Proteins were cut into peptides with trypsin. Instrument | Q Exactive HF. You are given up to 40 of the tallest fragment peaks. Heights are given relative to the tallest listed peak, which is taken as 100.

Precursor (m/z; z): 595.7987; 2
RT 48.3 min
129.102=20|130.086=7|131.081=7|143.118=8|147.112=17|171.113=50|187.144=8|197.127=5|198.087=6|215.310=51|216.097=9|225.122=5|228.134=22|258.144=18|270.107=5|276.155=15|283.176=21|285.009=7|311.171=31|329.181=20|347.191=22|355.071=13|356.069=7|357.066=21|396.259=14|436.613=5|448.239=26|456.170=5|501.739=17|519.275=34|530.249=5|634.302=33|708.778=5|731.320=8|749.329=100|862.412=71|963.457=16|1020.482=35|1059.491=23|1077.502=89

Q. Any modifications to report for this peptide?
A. No modification to report.

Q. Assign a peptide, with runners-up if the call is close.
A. LGGTLDDATAEK
Conf.: near certain

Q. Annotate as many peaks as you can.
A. y1-H2O at 129.102 | y1-NH3 at 130.086 | a2 at 143.118 | y1 at 147.112 | b2 at 171.113 | internal GGT-H2O at 198.087 | internal GGT at 216.097 | b3 at 228.134 | y2-H2O at 258.144 | y2 at 276.155 | b4-H2O at 311.171 | b4 at 329.181 | y3 at 347.191 | y4 at 448.239 | y10-H2O++ at 501.739 | y5 at 519.275 | y11-H2O++ at 530.249 | y6 at 634.302 | y7-H2O at 731.320 | y7 at 749.329 | y8 at 862.412 | y9 at 963.457 | y10 at 1020.482 | y11-H2O at 1059.491 | y11 at 1077.502